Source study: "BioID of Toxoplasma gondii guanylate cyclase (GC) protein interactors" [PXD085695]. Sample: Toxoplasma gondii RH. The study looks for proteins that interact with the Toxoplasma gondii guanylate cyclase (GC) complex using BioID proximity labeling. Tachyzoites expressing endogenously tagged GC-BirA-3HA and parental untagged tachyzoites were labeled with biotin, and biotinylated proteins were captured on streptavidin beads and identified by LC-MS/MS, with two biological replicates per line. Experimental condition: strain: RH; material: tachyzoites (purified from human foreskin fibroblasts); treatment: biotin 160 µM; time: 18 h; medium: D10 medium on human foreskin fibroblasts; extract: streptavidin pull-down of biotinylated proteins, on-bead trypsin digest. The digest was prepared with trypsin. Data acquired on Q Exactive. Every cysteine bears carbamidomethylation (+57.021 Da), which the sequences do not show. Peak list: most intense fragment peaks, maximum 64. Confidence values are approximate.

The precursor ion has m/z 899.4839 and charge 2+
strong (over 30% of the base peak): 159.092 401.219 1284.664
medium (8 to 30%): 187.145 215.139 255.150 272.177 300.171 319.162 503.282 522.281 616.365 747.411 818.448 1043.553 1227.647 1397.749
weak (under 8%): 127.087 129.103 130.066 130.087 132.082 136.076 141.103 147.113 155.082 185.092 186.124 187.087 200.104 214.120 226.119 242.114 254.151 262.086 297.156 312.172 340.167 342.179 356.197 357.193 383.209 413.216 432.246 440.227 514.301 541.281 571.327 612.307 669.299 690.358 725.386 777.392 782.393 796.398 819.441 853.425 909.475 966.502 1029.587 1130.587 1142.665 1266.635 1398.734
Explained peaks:
147.11 y1
319.16 y3
432.25 y4
503.28 y5
616.37 y6
747.41 y7
818.45 y8
1043.55 y10
522.28 y10(2+)
1130.59 y11
1227.65 y12
1284.66 y13
1397.75 y14
215.14 b2
401.22 b3
514.30 b4
571.33 b5
129.10 y1-H2O
130.09 y1-NH3
383.21 b3-H2O
187.15 a2
127.09 int GP-CO
155.08 int GP
185.09 int PS
200.10 int QA
226.12 int PQ
242.11 int GPS
272.18 int IW-CO
297.16 int PQA
300.17 int IW
357.19 int WIG
541.28 int PQAML
159.09 Imm-W
Top candidate: TIWIGPSPQAMLALGDK 99%
Elemental formula: C82H132N20O23S; Calculated monoisotopic mass: 1796.9495 Da; Matched intensity: 79%; Bonds covered: 13 of 16; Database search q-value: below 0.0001; Protein: Acetyl-coA carboxylase (BN1205_071180, V4YZX5); Protein positions: 310-326; Organism: Toxoplasma gondii; Neutral mass: 1796.953 Da; Order taken from the database: T1-I2, P8-Q9, G15-D16